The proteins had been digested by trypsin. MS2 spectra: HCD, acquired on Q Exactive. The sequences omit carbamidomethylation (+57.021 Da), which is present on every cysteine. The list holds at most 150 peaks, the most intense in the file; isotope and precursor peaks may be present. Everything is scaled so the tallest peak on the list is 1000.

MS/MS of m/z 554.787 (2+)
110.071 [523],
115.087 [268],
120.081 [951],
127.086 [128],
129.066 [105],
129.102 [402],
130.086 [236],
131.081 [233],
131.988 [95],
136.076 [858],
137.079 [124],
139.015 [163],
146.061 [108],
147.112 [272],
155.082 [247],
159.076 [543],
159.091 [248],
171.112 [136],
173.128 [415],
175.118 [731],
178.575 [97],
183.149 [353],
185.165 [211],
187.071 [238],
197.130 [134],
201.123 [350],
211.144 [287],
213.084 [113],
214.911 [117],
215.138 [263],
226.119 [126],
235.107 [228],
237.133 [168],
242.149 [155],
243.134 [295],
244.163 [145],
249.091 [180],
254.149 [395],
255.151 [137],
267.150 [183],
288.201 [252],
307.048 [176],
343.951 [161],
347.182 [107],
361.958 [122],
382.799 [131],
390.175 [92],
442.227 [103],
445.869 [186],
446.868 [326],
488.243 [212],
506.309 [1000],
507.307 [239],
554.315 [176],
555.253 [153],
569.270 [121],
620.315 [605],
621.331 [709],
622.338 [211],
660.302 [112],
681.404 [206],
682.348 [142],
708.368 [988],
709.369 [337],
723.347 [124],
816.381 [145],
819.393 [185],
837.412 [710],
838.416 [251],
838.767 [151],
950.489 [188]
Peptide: ASLESN[Deamidated]FALR
Probability correct: 99%
Modifications: deamidation on N6
Molecular formula: C48H77N13O17
Calculated monoisotopic mass: 1107.5560 Da
Explained intensity: 49%
Bonds covered: 7 of 9
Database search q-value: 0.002
Neutral mass: 1107.559 Da
Fragment assignments: 120.081 -> imm. F | 131.081 -> a2+ | 159.076 -> b2+ | 173.128 -> internal SL-CO | 175.118 -> y1+ | 201.123 -> internal SL | 215.138 -> internal LE-CO | 243.134 -> internal LE | 244.163 -> a3+ | 254.149 -> b3-H2O+ | 255.151 -> b3-H2O+ M+1 | 288.201 -> y2+ | 488.243 -> b5+ | 506.309 -> y4+ | 621.331 -> y5+ | 622.338 -> y5+ M+1 | 708.368 -> y6+ | 709.369 -> y6+ M+1 | 819.393 -> y7-H2O+ | 837.412 -> y7+ | 838.416 -> y7+ M+1 | 950.489 -> y8+